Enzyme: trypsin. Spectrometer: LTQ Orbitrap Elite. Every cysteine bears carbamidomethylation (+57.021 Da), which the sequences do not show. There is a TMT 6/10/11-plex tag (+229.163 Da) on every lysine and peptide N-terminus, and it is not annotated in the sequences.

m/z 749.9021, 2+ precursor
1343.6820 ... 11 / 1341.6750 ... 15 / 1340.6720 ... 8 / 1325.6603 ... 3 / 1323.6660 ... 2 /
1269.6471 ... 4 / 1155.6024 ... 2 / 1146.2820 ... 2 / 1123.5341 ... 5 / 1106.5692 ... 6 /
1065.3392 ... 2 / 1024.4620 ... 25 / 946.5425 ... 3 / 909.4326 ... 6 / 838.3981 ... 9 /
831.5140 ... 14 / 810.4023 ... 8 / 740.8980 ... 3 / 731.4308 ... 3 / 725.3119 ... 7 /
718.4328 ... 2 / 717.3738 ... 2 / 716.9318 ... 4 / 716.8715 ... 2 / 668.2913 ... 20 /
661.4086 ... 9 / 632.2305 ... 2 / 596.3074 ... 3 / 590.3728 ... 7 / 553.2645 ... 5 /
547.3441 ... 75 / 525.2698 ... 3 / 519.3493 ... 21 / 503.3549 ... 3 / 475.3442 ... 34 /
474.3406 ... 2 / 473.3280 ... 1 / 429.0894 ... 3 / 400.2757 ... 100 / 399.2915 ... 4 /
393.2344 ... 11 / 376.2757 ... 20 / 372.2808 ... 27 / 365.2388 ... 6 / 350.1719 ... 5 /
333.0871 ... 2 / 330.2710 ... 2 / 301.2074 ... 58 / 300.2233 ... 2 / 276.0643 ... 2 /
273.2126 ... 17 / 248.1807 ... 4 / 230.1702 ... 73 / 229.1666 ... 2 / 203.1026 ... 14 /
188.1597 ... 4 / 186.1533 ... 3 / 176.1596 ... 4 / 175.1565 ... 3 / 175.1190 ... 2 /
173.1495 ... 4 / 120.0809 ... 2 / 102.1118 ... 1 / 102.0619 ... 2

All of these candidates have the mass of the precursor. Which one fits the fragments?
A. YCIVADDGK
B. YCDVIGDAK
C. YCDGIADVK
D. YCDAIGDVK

C, YCDGIADVK. The b and y ion matches total 6 for A, 8 for B, 15 for C and 12 for D.

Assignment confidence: 0.99
Assigned peaks:
230.1702: whole tag
333.0871: int. CDG
365.2388: a1
376.2757: y1
393.2344: b1
475.3442: y2
525.2698: a2
553.2645: b2
590.3728: y3
661.4086: y4
668.2913: b3
725.3119: b4
740.8980: prec-H2O++
810.4023: a5
831.5140: y6
838.3981: b5
909.4326: b6
946.5425: y7
1024.4620: b7
1106.5692: y8
1123.5341: b8